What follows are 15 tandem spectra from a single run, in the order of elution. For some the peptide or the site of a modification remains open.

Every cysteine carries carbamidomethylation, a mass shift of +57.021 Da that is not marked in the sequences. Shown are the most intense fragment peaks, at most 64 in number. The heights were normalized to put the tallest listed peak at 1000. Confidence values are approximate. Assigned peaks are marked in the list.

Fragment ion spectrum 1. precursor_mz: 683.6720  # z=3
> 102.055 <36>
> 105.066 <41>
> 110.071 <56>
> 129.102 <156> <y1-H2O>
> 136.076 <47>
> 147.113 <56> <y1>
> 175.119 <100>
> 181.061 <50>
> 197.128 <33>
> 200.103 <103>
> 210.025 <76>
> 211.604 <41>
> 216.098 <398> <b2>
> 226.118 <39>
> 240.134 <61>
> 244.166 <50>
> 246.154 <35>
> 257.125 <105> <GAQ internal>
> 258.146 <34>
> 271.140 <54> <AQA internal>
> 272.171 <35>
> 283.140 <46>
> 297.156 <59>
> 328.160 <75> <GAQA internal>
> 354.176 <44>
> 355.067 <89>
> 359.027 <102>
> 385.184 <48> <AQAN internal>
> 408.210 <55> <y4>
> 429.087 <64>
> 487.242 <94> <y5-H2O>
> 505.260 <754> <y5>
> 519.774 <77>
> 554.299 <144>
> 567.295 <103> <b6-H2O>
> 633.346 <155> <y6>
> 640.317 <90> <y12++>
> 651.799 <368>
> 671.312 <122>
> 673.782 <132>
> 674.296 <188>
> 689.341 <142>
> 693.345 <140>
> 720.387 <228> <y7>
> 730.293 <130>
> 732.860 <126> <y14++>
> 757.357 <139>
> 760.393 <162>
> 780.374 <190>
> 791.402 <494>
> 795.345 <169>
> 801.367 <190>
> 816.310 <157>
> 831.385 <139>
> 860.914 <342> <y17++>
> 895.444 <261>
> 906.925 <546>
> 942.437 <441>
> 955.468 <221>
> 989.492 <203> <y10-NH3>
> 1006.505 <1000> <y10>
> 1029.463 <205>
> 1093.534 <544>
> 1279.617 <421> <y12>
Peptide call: SQIGAQANCITNASKPSSSK, probability 0.99

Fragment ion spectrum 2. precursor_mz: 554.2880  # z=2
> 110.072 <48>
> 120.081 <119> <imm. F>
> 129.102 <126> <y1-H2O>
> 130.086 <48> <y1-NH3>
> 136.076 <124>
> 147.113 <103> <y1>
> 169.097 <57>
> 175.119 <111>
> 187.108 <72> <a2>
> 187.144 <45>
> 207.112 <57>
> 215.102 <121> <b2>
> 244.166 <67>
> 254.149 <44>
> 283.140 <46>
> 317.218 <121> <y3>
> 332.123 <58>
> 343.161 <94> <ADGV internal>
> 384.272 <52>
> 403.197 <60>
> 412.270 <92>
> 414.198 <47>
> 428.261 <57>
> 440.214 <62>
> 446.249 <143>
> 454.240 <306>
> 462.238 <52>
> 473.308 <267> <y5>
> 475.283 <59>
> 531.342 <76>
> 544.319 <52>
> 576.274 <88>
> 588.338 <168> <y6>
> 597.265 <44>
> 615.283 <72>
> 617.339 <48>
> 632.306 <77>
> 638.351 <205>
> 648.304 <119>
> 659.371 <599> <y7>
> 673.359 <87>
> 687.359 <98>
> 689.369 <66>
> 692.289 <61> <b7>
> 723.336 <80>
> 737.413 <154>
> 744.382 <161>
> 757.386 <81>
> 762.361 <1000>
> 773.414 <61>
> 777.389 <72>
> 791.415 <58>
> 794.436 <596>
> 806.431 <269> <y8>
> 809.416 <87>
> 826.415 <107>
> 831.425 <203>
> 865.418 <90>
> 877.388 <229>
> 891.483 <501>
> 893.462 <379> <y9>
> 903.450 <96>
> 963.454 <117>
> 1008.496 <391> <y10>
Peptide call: VDSFADGVAVK, probability 0.99

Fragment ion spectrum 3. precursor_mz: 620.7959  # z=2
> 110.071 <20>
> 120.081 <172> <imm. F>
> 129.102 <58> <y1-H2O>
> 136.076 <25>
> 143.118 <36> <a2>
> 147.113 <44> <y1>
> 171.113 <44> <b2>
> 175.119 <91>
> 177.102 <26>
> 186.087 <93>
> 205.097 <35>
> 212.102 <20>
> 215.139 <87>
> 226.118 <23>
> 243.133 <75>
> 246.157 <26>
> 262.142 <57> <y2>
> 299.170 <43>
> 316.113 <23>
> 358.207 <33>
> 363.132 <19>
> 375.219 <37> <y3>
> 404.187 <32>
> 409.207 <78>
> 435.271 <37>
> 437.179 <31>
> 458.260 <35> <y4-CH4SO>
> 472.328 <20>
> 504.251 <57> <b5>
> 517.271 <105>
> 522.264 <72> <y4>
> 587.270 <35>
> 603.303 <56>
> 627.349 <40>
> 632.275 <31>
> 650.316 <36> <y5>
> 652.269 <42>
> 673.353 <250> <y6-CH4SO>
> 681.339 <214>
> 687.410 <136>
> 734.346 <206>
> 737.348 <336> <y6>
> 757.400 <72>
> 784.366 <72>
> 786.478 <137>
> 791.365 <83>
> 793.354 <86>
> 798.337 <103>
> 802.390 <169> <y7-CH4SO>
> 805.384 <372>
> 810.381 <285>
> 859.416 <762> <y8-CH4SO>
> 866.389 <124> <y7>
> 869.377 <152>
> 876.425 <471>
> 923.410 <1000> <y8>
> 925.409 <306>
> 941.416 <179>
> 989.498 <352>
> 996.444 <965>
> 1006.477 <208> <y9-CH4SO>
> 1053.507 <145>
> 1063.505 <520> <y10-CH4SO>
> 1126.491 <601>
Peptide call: LGFGESQM[+15.9949]LDK, probability 0.99

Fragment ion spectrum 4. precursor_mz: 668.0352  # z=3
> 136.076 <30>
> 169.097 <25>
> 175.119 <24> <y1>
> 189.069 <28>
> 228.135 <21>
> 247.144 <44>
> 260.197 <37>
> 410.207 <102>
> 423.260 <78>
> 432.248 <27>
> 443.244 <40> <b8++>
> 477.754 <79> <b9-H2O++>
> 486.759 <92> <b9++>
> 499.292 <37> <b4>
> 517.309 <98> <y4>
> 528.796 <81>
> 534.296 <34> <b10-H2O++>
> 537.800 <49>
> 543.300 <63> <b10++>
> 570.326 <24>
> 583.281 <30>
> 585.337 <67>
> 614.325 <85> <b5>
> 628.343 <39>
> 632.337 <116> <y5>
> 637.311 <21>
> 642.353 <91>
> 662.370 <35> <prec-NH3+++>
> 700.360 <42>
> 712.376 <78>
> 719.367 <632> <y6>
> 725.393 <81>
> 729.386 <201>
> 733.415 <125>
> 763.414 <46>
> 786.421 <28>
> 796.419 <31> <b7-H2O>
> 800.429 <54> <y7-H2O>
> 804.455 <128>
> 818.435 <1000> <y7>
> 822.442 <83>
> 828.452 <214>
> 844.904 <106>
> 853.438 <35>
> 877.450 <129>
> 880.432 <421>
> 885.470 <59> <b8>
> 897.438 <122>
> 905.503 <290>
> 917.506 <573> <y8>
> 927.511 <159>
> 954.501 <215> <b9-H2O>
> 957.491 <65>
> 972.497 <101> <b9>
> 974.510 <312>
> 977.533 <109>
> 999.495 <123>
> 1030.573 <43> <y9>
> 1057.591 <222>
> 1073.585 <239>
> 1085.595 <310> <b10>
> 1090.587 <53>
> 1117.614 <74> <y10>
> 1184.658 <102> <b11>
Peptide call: VKRDDVTASLVVSDQTLR, probability 0.99
Likely also present: VQASLNSNTYVVSGPNQVK (3+), giving 228.135 = b2, 585.337 = y5, 642.353 = y6, 700.360 = b7, 729.386 = y7, 828.452 = y8, 1090.587 = y10

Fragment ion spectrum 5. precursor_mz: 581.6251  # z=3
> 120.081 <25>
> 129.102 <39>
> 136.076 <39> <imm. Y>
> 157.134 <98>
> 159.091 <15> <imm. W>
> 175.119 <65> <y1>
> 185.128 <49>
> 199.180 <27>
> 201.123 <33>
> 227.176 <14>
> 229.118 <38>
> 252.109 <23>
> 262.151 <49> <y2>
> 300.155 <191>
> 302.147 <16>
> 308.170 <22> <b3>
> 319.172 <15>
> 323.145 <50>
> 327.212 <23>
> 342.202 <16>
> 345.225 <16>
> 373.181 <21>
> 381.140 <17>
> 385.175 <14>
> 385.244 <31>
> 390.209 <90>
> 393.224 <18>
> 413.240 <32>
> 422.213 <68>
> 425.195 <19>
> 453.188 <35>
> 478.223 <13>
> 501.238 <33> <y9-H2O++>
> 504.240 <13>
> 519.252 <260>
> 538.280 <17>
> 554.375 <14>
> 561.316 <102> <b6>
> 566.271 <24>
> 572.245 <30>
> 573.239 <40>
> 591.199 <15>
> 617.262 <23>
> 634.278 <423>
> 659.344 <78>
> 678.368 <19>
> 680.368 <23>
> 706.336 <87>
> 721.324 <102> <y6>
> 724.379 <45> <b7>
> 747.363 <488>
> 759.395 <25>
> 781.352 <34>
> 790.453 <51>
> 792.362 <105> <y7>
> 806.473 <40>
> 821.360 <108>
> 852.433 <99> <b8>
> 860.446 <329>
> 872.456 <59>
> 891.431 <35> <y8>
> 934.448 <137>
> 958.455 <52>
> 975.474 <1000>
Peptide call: AHVGPVYQVAWSADSR, probability 0.90
Likely also present: LLIDEVSSER (2+), giving 227.176 = b2, 478.223 = y4, 706.336 = y6, 821.360 = y7, 934.448 = y8

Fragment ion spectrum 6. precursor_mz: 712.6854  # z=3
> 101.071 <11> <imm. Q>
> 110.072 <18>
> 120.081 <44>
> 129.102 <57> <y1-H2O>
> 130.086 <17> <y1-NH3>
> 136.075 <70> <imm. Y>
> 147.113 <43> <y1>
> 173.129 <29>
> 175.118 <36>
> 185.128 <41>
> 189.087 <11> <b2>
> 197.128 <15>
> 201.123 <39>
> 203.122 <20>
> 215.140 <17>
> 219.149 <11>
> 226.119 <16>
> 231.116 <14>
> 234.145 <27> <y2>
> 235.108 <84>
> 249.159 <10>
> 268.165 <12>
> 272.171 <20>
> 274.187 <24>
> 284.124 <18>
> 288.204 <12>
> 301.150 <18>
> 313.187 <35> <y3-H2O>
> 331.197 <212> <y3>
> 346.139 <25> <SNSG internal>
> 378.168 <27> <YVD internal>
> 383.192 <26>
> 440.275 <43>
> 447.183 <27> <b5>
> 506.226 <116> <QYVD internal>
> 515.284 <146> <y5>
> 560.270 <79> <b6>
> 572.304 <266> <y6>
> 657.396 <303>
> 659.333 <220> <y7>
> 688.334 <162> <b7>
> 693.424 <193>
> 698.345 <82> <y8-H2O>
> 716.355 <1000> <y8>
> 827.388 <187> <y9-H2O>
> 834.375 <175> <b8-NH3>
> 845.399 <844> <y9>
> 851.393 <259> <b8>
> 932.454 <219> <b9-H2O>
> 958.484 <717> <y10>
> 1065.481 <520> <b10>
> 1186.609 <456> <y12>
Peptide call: TSNSGIQYVDILEGSGPSPSK, probability 0.99

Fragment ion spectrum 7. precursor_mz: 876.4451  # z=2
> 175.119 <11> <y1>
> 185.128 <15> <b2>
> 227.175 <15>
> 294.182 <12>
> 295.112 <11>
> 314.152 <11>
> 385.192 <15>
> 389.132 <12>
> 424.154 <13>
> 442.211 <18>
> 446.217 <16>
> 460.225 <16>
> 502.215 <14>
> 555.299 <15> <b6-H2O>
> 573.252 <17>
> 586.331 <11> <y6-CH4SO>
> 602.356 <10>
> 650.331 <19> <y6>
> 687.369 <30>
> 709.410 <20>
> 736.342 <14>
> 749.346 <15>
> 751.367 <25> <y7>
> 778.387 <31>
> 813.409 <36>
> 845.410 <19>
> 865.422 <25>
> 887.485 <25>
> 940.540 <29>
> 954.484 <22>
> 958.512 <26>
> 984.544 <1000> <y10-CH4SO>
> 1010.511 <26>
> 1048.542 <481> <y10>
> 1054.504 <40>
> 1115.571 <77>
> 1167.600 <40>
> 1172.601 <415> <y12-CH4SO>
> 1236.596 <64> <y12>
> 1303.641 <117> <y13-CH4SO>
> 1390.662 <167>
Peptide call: LALSMGMPTVTTVAGM[+15.9949]R, probability 0.90

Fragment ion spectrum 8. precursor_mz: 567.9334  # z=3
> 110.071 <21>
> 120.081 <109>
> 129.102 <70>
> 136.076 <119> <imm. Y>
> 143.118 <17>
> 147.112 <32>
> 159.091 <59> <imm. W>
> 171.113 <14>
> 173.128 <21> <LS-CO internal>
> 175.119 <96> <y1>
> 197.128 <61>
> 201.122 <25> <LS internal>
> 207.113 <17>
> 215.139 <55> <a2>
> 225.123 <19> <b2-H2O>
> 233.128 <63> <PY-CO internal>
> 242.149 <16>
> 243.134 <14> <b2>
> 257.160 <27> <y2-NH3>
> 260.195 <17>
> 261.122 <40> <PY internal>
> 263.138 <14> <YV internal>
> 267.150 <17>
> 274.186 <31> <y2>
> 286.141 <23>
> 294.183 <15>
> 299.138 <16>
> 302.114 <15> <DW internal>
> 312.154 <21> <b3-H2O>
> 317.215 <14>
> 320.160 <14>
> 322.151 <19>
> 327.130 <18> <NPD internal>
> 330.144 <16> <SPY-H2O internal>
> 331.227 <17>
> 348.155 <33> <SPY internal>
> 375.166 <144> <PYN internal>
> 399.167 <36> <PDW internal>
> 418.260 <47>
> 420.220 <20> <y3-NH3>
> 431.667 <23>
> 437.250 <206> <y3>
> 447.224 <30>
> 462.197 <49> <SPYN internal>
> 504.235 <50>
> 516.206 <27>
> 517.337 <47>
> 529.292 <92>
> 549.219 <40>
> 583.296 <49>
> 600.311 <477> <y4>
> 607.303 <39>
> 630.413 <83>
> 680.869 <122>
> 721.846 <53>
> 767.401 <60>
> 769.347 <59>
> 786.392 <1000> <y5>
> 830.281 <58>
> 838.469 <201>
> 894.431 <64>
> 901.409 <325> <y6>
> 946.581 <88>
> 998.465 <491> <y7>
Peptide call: ELSPYNPDWYYVR, probability 0.99

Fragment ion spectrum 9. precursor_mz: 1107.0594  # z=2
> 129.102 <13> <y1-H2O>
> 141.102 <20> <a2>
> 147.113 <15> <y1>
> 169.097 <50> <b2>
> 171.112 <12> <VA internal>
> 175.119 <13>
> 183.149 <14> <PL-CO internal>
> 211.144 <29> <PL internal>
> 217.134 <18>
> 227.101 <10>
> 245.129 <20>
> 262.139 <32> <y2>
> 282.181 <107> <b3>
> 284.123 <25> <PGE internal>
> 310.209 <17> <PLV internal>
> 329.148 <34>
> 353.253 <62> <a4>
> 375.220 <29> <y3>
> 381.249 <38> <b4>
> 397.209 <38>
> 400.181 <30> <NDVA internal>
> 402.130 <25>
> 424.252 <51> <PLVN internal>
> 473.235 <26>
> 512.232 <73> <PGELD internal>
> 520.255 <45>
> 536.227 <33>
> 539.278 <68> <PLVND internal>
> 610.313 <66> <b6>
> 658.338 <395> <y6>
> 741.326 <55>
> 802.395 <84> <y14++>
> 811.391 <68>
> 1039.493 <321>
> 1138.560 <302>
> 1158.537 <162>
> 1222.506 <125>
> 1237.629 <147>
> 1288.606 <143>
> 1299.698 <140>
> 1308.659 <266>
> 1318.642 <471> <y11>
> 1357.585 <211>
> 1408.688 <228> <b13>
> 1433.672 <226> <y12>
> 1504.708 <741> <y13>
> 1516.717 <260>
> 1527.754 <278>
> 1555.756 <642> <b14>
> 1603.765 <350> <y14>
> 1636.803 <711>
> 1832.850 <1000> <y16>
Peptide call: APLVNDVADVEREFPGELDK, probability 0.99

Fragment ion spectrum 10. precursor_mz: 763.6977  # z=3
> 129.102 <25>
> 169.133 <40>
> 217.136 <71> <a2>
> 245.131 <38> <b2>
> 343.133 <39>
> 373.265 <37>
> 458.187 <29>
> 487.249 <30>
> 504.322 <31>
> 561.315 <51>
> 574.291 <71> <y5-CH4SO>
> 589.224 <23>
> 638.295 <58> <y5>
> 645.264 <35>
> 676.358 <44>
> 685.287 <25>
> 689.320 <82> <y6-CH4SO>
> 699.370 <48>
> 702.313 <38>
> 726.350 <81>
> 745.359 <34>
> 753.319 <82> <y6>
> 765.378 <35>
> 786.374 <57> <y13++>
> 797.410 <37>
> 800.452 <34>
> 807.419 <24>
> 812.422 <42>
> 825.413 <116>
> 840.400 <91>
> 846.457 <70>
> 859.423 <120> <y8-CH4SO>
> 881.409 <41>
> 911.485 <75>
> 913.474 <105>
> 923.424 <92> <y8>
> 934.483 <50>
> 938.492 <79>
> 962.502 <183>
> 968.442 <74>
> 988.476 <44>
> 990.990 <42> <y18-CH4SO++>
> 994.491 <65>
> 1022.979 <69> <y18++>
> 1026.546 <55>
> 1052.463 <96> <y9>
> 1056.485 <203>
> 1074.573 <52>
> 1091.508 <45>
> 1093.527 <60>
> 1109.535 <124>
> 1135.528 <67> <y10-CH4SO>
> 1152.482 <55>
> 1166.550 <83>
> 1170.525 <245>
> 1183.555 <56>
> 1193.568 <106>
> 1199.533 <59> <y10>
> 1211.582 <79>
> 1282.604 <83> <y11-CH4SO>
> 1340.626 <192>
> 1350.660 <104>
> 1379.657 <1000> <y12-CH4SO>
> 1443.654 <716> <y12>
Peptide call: IMADSSLKPFFEGIDM[+15.9949]STQR, probability 0.90

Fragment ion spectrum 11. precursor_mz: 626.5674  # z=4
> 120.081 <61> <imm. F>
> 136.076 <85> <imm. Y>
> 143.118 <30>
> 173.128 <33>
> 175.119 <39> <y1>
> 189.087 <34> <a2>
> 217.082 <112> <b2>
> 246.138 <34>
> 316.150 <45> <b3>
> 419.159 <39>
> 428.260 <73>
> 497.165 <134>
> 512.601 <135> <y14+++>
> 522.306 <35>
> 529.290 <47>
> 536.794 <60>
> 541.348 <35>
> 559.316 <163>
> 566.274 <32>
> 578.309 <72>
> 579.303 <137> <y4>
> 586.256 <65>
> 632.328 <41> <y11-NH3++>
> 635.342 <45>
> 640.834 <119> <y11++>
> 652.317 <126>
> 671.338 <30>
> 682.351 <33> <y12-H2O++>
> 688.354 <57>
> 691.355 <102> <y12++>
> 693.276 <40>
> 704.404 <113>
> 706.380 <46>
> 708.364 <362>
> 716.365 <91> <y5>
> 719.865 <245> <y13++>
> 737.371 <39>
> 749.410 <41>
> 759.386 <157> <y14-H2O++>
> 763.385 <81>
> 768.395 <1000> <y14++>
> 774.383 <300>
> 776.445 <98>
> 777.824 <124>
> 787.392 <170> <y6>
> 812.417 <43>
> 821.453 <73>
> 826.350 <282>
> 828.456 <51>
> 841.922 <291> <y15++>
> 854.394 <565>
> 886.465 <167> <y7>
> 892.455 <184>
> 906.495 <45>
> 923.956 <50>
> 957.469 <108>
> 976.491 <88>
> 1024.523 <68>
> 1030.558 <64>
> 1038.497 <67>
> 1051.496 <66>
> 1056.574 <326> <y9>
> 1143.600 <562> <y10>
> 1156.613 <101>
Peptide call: SEVAALSYFPGTHSGIVAHWFAR, probability 0.99

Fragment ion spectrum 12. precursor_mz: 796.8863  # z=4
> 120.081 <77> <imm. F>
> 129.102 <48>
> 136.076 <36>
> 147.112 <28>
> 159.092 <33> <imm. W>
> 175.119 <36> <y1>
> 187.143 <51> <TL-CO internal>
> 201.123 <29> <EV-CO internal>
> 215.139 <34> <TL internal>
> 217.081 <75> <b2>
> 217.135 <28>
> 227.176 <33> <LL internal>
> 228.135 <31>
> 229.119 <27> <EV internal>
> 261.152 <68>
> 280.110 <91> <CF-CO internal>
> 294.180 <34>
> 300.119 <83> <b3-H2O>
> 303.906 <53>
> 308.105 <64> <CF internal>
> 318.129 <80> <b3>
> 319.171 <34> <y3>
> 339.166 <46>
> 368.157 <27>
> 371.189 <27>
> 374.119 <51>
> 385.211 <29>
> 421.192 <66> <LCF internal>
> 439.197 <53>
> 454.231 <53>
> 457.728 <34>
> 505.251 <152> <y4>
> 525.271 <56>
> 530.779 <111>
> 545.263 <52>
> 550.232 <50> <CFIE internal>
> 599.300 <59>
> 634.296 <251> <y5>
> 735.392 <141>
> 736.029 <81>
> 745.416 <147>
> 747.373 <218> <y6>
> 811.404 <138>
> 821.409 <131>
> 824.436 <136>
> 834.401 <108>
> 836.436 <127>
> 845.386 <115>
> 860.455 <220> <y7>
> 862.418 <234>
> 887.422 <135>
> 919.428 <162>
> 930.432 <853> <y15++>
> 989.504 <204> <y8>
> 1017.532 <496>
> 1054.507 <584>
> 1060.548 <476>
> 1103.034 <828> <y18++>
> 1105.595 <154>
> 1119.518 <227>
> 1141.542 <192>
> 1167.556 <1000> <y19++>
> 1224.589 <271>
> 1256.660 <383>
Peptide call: TDTLCFIEVFVHKDDCSKELLEWGSR, probability 0.90

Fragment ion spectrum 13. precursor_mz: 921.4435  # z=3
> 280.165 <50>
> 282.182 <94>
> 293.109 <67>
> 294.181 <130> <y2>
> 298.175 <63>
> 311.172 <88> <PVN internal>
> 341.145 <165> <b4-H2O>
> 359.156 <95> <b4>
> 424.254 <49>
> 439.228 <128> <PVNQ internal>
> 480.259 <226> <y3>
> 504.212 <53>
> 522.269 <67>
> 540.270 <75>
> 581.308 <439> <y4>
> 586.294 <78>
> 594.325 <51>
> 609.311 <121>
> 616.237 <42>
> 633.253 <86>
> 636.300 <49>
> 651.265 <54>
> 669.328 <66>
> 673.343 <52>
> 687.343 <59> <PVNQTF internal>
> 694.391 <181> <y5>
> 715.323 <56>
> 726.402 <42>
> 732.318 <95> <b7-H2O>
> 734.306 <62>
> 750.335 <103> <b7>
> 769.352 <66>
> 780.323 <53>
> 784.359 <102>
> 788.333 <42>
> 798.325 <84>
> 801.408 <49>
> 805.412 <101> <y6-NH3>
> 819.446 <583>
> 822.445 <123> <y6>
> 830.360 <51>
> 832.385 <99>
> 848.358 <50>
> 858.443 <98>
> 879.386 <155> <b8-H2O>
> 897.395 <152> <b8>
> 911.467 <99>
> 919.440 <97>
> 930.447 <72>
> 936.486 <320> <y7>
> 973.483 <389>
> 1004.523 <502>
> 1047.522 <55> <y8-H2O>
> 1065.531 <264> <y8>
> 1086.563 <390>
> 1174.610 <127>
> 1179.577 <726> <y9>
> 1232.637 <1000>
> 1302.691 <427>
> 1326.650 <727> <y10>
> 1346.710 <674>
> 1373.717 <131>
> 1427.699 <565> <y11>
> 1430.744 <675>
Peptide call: VDGSVYEFPVNQTFNENQITWFK, probability 0.99
Likely also present: VTVLGAAGGIGQPLSMLMK (2+), giving 609.311 = y5, 819.446 = y7, 1004.523 = y9, 1302.691 = y13, 1373.717 = y14, 1430.744 = y15

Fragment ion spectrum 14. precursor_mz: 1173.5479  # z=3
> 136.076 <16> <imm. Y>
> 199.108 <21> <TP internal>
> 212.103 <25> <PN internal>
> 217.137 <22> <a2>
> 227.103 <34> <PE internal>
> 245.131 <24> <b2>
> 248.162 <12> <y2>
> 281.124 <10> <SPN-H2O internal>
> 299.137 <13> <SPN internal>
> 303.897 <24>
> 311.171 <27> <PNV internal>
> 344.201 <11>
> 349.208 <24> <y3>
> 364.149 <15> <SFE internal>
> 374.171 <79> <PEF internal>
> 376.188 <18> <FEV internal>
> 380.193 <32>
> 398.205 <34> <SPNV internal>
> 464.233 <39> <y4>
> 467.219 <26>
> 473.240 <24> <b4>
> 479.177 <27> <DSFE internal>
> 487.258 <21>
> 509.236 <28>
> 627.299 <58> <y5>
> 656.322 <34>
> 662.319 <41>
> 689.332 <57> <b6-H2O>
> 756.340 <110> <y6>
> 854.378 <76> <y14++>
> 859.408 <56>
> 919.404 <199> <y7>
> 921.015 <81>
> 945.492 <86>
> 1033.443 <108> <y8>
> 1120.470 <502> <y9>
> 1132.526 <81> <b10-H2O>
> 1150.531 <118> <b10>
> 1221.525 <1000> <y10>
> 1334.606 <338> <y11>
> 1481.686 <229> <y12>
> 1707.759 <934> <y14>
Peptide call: MLLDSFEVQSPNVSYTPEFITSNYEYDTTK, probability 0.99

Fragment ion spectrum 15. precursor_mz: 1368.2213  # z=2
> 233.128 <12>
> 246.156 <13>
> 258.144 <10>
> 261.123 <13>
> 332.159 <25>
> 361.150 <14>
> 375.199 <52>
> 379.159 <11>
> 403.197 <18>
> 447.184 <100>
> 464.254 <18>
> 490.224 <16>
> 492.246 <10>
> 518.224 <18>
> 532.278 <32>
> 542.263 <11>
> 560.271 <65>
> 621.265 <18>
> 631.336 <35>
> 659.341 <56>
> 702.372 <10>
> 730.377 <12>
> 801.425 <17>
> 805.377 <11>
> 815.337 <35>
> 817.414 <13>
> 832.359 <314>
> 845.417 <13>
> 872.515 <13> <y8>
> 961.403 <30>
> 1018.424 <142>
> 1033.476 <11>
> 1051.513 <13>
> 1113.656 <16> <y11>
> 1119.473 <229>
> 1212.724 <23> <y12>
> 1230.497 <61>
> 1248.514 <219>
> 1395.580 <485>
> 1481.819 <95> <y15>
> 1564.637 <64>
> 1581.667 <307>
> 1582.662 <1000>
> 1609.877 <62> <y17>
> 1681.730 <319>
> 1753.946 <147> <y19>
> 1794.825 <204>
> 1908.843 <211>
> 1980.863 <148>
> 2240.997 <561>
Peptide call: VAM[+15.9949]LSYSTLGSGAGPDVAAVTEAIAIVR, probability 0.60; alternatively anything else, probability 0.40

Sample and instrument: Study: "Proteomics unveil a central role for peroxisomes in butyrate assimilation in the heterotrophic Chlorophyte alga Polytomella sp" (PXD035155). Derived from Polytomella sp. SAG 198.80. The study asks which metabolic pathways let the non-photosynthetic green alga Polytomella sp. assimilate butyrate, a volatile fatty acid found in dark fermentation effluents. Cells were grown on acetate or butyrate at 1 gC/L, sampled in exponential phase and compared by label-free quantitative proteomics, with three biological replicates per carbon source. The digest was prepared with trypsin. Recorded on Q Exactive HF.